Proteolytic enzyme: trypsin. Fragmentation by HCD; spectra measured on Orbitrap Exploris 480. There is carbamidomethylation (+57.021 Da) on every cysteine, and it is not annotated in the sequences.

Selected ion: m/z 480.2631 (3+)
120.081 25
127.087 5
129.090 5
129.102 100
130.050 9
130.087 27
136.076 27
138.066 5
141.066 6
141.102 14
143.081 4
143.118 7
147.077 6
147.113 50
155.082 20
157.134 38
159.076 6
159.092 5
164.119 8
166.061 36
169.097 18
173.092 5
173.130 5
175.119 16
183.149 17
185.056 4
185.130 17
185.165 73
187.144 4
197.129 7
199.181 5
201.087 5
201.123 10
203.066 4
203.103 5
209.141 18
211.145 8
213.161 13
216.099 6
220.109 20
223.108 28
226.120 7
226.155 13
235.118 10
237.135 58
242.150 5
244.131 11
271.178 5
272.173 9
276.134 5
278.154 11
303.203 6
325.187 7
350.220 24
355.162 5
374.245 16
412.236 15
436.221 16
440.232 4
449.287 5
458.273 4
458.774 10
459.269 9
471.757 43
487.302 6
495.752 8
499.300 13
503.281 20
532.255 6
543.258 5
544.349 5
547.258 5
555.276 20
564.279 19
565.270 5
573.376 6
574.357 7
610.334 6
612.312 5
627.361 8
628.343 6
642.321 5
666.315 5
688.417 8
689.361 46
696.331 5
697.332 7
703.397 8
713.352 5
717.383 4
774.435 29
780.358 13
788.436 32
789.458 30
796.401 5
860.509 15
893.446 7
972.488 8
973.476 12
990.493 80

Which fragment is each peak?
147.113	y1 +K
278.154	y2 +M
436.221	y4 +SA
565.270	y5 +E
666.315	y6 +T
780.358	y7 +N
893.446	y8 +L
990.493	y9 +P
495.752	y9 2+
564.279	y10 2+ +H
213.161	b2 +VI
449.287	b4 +VH
129.102	y1-H2O
130.087	y1-NH3
547.258	y5-H2O
972.488	y9-H2O
973.476	y9-NH3
555.276	y10-H2O 2+
185.165	a2
325.187	int. PLN
350.220	int. IVH

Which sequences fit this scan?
{"VIVHPLNTESAMK": 0.99}

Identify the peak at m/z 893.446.
At m/z 893.446: y8, corresponding to the last 8 residues (LNTESAMK), charge 1+.

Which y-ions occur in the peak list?
y1, y2, y4, y5, y6, y7, y8, y9 and y10.

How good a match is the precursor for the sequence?
Referenced to the computed m/z of 480.2623, the error is +1.7 ppm.

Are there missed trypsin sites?
None present.